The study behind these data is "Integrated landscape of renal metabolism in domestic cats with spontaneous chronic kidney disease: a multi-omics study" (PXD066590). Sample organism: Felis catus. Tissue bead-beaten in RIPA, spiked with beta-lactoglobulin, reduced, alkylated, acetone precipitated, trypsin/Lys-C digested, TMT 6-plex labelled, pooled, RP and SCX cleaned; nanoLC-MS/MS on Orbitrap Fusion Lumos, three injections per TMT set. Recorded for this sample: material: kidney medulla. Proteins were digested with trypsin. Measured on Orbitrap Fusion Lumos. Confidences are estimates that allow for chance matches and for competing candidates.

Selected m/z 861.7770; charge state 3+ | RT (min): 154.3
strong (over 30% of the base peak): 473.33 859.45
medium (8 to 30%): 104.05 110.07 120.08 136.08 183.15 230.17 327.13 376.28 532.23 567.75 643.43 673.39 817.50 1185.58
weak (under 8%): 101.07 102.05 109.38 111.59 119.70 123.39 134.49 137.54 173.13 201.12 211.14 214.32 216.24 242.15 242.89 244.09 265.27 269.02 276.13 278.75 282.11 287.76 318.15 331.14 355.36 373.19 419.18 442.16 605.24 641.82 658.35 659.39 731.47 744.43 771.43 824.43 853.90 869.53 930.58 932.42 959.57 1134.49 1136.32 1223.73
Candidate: VAM(ox)QDATAQMAMLQFISSGLPK(tmt) (highly likely, 90%)
Modifications: oxidation on M3 and a TMT 6/10/11-plex tag on K22
Elemental formula: C109[13C]4H188N27[15N]O34S3
Precursor error: -0.7 ppm
Cleavages seen: 8 of 21
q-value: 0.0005
Taxon: Felis catus
Order not shown by the fragments: V1-M3, Q4-Q9, M10-A11, M12-F15, G19-L20
Ions assigned: {"y1": 376.28, "y2": 473.33, "y4": 643.43, "y6": 817.50, "y7": 930.58, "b3": 318.15, "b9": 932.42, "b11": 1134.49, "internal AQM": 331.14, "internal MLQ": 373.19, "immonium Q": 101.07, "immonium M": 104.05, "immonium F": 120.08, "tag ion": 230.17}